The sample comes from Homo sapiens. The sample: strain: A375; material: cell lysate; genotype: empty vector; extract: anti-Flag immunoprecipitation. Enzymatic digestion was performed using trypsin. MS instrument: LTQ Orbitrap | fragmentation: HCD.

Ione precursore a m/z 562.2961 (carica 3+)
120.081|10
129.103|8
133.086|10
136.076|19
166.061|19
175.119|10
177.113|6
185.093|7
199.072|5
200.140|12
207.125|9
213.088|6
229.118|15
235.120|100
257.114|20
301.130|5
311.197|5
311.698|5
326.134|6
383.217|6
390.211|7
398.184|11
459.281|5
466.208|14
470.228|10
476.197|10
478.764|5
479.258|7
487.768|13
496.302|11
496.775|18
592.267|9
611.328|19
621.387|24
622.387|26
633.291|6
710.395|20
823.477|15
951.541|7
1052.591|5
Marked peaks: 136.08 = Imm-Y, 175.12 = y1, 229.12 = a2, 257.11 = b2, 383.22 = y3, 470.23 = b4, 496.30 = y4, 611.33 = y5, 633.29 = b5, 710.40 = y6, 823.48 = y7, 951.54 = y8, 1052.59 = y9
First choice: [Delta:H(2)C(2)]-TEVNYTQLVDLHAR
Conf.: fairly confident
PTMs: an acetaldehyde adduct on the N-terminus
Calculated monoisotopic mass: 1683.8580 Da
Matched intensity: 31%
Backbone bonds with an ion: 10 of 13
Protein match: Phospholipid hydroperoxide glutathione peroxidase GPX4 (GPX4, P36969)
Protein positions: 76-89
Residues whose order the peaks leave open: T1-E2, V3-N4, H12-A13